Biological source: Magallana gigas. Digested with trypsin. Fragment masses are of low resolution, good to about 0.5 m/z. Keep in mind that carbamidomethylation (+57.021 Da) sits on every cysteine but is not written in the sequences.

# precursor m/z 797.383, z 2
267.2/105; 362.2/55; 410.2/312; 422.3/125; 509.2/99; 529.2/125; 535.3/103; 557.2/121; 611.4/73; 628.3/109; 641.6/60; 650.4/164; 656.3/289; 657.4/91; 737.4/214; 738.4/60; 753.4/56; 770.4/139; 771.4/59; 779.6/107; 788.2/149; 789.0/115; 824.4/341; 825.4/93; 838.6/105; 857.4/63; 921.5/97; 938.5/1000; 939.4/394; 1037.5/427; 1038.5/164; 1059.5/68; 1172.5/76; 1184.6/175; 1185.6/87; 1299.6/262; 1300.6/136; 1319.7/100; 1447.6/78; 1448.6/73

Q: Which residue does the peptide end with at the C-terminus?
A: That is lysine (K).

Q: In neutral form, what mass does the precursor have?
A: 1592.751 Da = 2 × (m/z − 1.00728).

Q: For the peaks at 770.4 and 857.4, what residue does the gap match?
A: Taking the difference yields 87.0, in agreement with serine (S), residue mass 87.0.

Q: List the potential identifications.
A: FFDFVNSSDLFQK (confident, 99%)

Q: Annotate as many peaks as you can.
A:
422.3: y3
535.3: y4
650.4: y5
737.4: y6
824.4: y7
938.5: y8
1037.5: y9
1184.6: y10
1299.6: y11
410.2: b3
557.2: b4
656.3: b5
770.4: b6
857.4: b7
1059.5: b9
1172.5: b10
1319.7: b11
1447.6: b12
921.5: y8-NH3
753.4: b6-NH3
267.2: a2
529.2: a4
628.3: a5
788.2: parent-H2O²⁺
657.4: b5+i
738.4: y6+i
771.4: b6+i
825.4: y7+i
939.4: y8+i
1038.5: y9+i
1185.6: y10+i
1300.6: y11+i
1448.6: b12+i